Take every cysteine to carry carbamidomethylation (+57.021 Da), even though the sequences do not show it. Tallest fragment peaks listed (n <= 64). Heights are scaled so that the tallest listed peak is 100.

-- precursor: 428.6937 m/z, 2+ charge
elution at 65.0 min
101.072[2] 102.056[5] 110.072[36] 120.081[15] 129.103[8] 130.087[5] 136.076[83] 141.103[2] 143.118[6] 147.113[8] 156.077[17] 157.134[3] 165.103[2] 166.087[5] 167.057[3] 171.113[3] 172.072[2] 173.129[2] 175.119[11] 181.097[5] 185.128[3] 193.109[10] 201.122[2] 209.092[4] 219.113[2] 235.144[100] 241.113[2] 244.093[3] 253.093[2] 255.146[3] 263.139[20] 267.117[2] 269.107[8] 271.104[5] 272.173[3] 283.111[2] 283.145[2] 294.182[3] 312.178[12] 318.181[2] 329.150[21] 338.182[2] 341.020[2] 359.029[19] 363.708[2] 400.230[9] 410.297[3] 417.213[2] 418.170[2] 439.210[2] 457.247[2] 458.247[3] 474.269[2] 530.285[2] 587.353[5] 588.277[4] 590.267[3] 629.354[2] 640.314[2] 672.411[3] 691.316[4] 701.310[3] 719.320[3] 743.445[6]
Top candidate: HMGLFDH
Estimated confidence: moderate, 70%
Observed mass: 855.373 Da
Peaks accounted for: 110.072 (immonium H), 120.081 (immonium F), 156.077 (y1), 241.113 (a2), 253.093 (y2-H2O), 269.107 (b2), 271.104 (y2), 418.170 (y3), 439.210 (b4), 588.277 (y5), 701.310 (b6), 719.320 (y6)

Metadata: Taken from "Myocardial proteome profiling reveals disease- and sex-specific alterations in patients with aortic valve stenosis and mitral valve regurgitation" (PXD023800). The specimen is from Homo sapiens. The proteins were cleaved with trypsin. Fragmentation by HCD.